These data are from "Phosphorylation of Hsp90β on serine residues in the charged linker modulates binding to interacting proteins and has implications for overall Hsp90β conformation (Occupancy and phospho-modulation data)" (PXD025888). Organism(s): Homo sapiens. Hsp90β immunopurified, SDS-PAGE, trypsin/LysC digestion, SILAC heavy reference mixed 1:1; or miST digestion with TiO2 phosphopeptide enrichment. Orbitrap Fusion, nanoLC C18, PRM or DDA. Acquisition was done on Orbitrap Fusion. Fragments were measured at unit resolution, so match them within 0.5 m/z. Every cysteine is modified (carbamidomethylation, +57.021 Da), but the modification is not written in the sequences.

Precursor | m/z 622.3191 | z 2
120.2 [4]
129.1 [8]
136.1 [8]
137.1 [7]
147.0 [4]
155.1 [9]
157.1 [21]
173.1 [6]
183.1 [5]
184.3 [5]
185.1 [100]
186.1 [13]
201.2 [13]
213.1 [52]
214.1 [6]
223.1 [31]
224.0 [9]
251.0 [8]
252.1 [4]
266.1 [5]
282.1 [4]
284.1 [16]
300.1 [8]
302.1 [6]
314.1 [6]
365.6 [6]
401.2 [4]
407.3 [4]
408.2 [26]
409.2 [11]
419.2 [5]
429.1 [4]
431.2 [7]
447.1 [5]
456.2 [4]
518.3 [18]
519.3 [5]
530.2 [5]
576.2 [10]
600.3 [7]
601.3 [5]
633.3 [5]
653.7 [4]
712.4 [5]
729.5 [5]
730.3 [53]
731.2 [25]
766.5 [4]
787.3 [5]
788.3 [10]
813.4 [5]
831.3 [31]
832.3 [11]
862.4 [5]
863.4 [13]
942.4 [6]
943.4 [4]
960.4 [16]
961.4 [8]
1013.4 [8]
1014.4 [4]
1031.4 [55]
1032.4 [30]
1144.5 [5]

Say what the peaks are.
- y1 +K[Label:13C(6)15N(2)], 155.1
- y3 +FE, 431.2
- y4 +S, 518.3
- y5 +D, 633.3
- y6 +P, 730.3
- y6++, 365.6
- y7 +T, 831.3
- y9 +AE, 1031.4
- y10 +L, 1144.5
- b2 +VL, 213.1
- y9-H2O, 1013.4
- a2, 185.1
- y2 or b3, 284.1
- y8 or b9, 960.4
- imm F, 120.2
- y4 isotope, 519.3
- y6 isotope, 731.2
- y7 isotope, 832.3
- y9 isotope, 1032.4

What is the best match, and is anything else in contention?
VLAETPDSFEK[Label:13C(6)15N(2)]
Reliability: firm